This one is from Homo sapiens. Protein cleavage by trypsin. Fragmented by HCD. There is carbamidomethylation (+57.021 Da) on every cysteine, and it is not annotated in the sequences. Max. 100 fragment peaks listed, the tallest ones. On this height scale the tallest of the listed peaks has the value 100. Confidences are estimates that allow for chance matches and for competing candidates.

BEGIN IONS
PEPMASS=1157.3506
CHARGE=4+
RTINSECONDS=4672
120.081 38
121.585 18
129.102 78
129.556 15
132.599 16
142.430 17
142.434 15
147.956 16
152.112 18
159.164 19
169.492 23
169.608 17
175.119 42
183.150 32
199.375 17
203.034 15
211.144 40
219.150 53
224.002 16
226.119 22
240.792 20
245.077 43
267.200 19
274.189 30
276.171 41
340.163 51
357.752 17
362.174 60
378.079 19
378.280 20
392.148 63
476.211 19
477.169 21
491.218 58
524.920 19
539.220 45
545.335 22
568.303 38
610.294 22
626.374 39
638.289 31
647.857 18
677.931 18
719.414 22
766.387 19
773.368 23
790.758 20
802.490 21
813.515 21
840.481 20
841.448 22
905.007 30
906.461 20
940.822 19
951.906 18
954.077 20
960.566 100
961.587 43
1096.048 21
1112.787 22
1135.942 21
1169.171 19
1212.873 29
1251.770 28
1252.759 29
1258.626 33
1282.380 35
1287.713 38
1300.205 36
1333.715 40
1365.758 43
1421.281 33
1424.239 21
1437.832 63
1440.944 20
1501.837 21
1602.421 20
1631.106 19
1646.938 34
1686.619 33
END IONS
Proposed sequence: VFDEFKPLVEEPQNLIKQNCELFEQLGEYKFQNALLVR picked at isotope +1 (about even)
Ions assigned:
175.119,y1
274.189,y2
813.515,y7
960.566,y8
626.374,y10++
719.414,y12++
362.174,b3
491.218,b4
638.289,b5
766.387,b6
219.150,a2
610.294,a5
340.163,int PQN
392.148,int FDE
539.220,int FDEF
568.303,int PLVEE
120.081,immonium F